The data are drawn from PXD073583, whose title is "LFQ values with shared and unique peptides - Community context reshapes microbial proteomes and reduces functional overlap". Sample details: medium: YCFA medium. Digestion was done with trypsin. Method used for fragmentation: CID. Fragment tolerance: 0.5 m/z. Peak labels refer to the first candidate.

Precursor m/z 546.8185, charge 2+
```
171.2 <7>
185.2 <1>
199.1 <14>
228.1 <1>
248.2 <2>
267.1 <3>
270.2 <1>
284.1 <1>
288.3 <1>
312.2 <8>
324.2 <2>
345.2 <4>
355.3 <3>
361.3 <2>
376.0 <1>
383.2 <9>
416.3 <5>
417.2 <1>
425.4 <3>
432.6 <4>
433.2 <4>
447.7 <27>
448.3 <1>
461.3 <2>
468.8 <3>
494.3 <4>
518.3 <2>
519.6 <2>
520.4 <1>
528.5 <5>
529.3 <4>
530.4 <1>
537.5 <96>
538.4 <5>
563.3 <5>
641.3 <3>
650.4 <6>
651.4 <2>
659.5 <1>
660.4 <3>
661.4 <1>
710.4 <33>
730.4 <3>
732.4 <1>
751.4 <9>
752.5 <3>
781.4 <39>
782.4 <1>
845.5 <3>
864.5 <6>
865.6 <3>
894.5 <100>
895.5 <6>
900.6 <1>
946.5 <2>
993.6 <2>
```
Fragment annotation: 248.2 y2; 361.3 y3; 710.4 y6; 781.4 y7; 894.5 y8; 447.7 y8++; 199.1 b2; 312.2 b3; 383.2 b4; 732.4 b7; 845.5 b8; 946.5 b9; 171.2 a2; 355.3 a4; 537.5 precursor-H2O++; 782.4 y7 isotope; 895.5 y8 isotope
Assignment: VVIAYDALTK - 99%
PTMs: none; Elemental formula: C51H85N11O15; Error: -0.2 ppm; Bonds covered: 6 of 9; Measured neutral mass: 1091.622 Da; Residues whose order the peaks leave open: Y5-A7